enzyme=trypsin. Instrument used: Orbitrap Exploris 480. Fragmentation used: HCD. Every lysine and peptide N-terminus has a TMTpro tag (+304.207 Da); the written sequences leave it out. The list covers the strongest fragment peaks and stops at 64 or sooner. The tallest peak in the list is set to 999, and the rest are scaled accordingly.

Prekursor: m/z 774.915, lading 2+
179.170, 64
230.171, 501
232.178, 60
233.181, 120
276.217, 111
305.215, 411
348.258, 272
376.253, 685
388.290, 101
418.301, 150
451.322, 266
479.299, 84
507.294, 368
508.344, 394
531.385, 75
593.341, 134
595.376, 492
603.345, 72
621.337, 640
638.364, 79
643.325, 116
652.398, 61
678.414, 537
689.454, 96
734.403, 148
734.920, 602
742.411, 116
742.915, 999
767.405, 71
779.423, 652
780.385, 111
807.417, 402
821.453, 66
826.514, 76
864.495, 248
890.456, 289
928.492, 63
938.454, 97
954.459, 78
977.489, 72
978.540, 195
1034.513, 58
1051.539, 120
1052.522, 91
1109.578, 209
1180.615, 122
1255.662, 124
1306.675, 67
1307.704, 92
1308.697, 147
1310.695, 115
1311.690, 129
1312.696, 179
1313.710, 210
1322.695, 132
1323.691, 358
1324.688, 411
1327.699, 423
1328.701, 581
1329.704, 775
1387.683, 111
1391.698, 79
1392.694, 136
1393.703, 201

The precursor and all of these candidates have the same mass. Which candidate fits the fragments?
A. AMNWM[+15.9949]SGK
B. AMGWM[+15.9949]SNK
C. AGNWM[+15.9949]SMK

A = AMNWM[+15.9949]SGK.

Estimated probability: 99%
Annotated peaks:
- 451.322: y(1)
- 508.344: y(2)
- 595.376: y(3)
- 742.411: y(4)
- 928.492: y(5)
- 376.253: b(1)
- 507.294: b(2)
- 621.337: b(3)
- 807.417: b(4)
- 954.459: b(5)
- 678.414: y(4)-CH4SO
- 864.495: y(5)-CH4SO
- 978.540: y(6)-CH4SO
- 1109.578: y(7)-CH4SO
- 890.456: b(5)-CH4SO
- 977.489: b(6)-CH4SO
- 1034.513: b(7)-CH4SO
- 348.258: a(1)
- 479.299: a(2)
- 593.341: a(3)
- 779.423: a(4)
- 742.915: parent-CH4SO^2
- 305.215: cleaved tag